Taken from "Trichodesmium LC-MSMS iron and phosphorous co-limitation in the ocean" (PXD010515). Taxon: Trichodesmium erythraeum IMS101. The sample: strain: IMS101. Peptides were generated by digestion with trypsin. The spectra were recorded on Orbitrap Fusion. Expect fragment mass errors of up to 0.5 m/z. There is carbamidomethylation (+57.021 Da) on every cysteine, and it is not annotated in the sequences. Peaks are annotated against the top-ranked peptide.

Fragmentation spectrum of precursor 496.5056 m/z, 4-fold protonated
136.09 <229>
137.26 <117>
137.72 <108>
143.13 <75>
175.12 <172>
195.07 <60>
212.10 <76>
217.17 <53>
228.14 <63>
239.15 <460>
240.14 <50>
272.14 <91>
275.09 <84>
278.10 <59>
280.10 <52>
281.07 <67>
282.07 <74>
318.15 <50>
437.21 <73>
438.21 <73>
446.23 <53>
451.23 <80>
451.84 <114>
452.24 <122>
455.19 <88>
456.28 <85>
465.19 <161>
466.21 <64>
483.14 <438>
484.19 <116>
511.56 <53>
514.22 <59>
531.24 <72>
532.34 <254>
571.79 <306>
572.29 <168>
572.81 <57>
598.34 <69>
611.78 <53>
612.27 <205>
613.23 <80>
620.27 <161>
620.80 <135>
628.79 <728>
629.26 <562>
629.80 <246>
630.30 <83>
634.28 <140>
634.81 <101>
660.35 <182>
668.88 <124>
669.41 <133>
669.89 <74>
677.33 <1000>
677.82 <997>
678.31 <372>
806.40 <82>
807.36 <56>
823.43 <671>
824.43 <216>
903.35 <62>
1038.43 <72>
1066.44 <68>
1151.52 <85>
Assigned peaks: 175.12 is y1; 451.23 is y3; 598.34 is y4; 823.43 is y6; 571.79 is y8^2; 628.79 is y9^2; 677.33 is y10^2; 452.24 is y10^3; 239.15 is b2; 483.14 is b4; 806.40 is y6-17; 318.15 is b3-18; 465.19 is b4-18; 612.27 is b5-18; 455.19 is a4; 136.09 is imm. Y; 466.21 is b4-18 isotope; 484.19 is b4 isotope; 613.23 is b5-18 isotope
Top hit: HTPFFPNYRPQFYIR (confidence 0.99)
Modifications: none; Theoretical neutral mass: 1981.9951 Da; Precursor mass error: -0.9 ppm; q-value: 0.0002; Organism: Trichodesmium erythraeum